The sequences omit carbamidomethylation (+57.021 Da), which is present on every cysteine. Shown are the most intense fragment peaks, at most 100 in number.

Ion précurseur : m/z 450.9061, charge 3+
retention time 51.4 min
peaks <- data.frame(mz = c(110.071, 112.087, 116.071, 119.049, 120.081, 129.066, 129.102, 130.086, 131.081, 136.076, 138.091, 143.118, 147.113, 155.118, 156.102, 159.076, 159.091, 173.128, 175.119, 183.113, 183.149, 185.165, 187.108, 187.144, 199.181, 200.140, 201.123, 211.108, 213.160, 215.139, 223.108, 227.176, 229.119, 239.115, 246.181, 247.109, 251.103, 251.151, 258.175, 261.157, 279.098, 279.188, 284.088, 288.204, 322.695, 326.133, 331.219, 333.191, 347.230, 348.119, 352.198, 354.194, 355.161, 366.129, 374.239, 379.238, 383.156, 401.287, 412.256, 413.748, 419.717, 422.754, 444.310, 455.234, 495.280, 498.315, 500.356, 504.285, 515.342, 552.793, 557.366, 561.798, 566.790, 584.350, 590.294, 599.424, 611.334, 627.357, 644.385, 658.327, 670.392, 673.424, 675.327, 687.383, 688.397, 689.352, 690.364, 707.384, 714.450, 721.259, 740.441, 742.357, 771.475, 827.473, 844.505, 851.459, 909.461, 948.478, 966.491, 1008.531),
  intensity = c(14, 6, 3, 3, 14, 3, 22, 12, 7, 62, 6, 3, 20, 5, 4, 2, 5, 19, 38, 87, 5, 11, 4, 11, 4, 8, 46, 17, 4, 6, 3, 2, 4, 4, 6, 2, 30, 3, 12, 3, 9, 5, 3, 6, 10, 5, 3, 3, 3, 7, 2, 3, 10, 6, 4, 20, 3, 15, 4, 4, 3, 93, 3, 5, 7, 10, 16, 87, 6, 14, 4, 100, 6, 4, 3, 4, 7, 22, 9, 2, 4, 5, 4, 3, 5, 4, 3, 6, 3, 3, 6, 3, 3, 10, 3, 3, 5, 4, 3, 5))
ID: EVDYSIEAIRR
Chance of being right: 99%
PTMs: none; Elemental formula: C58H95N17O20; Mass error: +1.9 ppm; Intensity explained: 58%; Organism: Dehalobacter restrictus; Neutral mass: 1349.696 Da; Order taken from the database: A8-I9
Peak annotations:
* 112.087 = imm(R-NH3)
* 136.076 = imm(Y)
* 175.119 = y1
* 201.123 = a2
* 211.108 = b2-H2O
* 223.108 = int(YS-CO)
* 229.119 = b2
* 251.103 = int(YS)
* 258.175 = y4++
* 279.098 = int(DY)
* 322.695 = y5++
* 326.133 = b3-H2O
* 331.219 = y2
* 348.119 = int(DYS-H2O)
* 366.129 = int(DYS)
* 379.238 = y6++
* 413.748 = y7-H2O++
* 422.754 = y7++
* 495.280 = y8-H2O++
* 498.315 = y4-NH3
* 504.285 = y8++
* 515.342 = y4
* 552.793 = y9-H2O++
* 561.798 = y9++
* 611.334 = y10++
* 627.357 = y5-NH3
* 644.385 = y5
* 740.441 = y6-NH3
* 827.473 = y7-NH3
* 844.505 = y7

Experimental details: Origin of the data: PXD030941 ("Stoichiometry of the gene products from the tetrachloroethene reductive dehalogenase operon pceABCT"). Organism(s): Dehalobacter restrictus. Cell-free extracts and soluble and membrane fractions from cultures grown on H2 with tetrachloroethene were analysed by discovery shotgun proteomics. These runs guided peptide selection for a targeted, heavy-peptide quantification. Digestion protease: trypsin. The instrument was Orbitrap Exploris 480, and the fragmentation method was HCD.